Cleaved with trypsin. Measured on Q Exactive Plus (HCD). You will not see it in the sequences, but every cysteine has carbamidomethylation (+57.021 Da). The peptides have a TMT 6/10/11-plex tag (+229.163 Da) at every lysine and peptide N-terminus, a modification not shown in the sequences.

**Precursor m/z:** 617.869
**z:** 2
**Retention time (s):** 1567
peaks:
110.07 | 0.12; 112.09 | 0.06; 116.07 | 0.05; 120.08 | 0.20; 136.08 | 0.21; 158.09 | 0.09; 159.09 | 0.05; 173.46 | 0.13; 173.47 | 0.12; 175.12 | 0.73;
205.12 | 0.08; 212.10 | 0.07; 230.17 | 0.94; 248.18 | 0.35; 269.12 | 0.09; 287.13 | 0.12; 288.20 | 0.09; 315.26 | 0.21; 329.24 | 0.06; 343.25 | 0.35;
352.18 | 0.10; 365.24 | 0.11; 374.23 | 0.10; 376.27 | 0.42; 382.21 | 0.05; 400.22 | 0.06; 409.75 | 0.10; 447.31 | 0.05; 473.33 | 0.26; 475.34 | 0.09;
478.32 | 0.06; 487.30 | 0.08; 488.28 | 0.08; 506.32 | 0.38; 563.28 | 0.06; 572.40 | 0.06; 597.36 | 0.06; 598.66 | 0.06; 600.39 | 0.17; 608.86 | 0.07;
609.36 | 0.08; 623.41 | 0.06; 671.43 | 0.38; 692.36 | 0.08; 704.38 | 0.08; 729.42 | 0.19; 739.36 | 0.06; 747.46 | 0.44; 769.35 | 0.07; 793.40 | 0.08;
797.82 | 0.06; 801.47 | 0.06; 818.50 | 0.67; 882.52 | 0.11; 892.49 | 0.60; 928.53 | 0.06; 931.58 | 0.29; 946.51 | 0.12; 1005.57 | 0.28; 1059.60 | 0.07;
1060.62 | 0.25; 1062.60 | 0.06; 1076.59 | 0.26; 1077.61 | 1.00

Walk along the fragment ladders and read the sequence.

Precursor neutral mass is 1233.723 Da (m/z 617.869, charge state 2+).

In the y series, reading runs from the C-terminus and begins at water plus a proton (19.018):
y1 175.12: +156.10 = R
y 488.28: +313.16 = an unresolved gap
y 729.42: +241.14 = a gap consistent with L/I + Q
y 892.49: +163.07 = Y
MH+ exceeds the last y ion by 342.24, corresponding to L/I with the terminal +229.16

From the N-terminus, the b series, with one proton (1.007) as its origin:
b1 343.25: +342.24 = L/I with the terminal +229.16
b2 506.32: +163.07 = Y
b4 747.46: +241.14 = a gap consistent with L/I + Q
b5 818.50: +71.04 = A
b6 931.58: +113.08 = L/I
b7 1060.62: +129.04 = E
Step from the last b ion to MH+ less water: 156.10 = R

The steps fix LY(241.14 Da)ALER, where a mass stands for residues that they leave open. Leu and Ile weigh the same, so both are written L.

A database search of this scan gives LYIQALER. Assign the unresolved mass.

Gap 241.14 -> IQ (241.143)
Whole peptide: calculated 1233.728 Da, measured 1233.723.

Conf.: 0.99
Assignments: 112.09 imm R-NH3 | 136.08 imm Y | 158.09 y1-NH3+ | 175.12 y1+ | 230.17 tag ion | 287.13 y2-NH3+ | 315.26 a1+ | 343.25 b1+ | 400.22 y3-NH3+ | 478.32 a2+ | 488.28 y4+ | 506.32 b2+ | 608.86 precursor-H2O++ | 609.36 precursor-H2O++ isotope | 729.42 y6+ | 747.46 b4+ | 801.47 b5-NH3+ | 818.50 b5+ | 892.49 y7+ | 931.58 b6+ | 1060.62 b7+